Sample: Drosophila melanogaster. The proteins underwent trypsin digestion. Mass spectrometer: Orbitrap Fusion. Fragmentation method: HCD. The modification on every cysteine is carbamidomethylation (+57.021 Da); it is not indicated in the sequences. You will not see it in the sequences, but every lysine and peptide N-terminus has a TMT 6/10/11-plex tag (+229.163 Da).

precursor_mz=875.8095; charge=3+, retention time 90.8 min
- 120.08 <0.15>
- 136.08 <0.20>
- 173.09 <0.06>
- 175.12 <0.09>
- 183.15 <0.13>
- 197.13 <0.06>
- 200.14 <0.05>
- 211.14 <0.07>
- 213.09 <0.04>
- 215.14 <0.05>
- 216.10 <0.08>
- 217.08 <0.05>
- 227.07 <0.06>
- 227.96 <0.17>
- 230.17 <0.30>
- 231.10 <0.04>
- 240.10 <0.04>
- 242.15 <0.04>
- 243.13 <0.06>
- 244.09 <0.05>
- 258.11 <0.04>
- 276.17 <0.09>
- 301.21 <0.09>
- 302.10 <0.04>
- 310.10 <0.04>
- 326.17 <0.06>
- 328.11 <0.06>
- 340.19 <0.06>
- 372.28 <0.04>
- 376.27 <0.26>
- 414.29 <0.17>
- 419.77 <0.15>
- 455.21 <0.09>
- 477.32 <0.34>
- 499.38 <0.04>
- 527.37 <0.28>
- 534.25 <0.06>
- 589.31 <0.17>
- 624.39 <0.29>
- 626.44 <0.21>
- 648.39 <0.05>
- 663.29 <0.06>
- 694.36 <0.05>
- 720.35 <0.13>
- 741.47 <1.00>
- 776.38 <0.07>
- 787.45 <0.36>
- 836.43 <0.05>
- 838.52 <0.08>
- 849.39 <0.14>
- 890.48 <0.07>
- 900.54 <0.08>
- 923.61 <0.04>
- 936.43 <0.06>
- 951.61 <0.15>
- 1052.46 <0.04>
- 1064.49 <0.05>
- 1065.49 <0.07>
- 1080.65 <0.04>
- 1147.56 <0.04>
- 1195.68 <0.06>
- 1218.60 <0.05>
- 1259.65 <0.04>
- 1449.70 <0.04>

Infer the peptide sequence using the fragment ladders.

Precursor (3+) at m/z 875.8095: neutral mass 2624.407 Da.

y series (read from the C-terminus; start 19.018, water plus a proton):
y1 376.27: +357.25 = K(+229.16)
y2 477.32: +101.05 = T
y3 624.39: +147.07 = F
y4 787.45: +163.06 = Y
y5 900.54: +113.09 = L/I
Last y ion to whole peptide (MH+): 1724.87 = a stretch that the mass alone does not identify

Take a proton (1.007) as the start and read the b series from the N-terminus:
b1 301.21: +300.20 = A with the terminal +229.16
b2 414.29: +113.08 = L/I
b3 527.37: +113.08 = L/I
b4 626.44: +99.07 = V
b5 741.47: +115.03 = D
b6 838.52: +97.05 = P
b7 951.61: +113.09 = L/I
b8 1080.65: +129.04 = E
b9 1195.68: +115.03 = D

Across the two ladders, b 1195.68 to the complement of y 900.54: 530.20 = a stretch that the mass alone does not identify

Partial sequence: ALLVDPLED[530.20]LYFTK. I and L are not distinguished.

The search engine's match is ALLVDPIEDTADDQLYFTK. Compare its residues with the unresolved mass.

530.20: TADDQ, 530.197 by calculation
Calculated mass 2624.399 Da; observed 2624.407 Da.

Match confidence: secure, 99%
Fragment annotation:
ion	m/z
y1	376.27
y2	477.32
y3	624.39
y4	787.45
y5	900.54
b1	301.21
b2	414.29
b3	527.37
b4	626.44
b5	741.47
b6	838.52
b7	951.61
b8	1080.65
b9	1195.68
a3	499.38
a7	923.61
int. TA	173.09
int. PI-CO	183.15
int. PI	211.14
int. DP	213.09
int. IE-CO	215.14
int. DQ-CO	216.10
int. DT	217.08
int. QL	242.15
int. IE	243.13
int. DQ	244.09
int. ADD	302.10
int. DPI	326.17
int. PIE	340.19
int. DPIE	455.21
Imm-F	120.08
Imm-Y	136.08
intact tag	230.17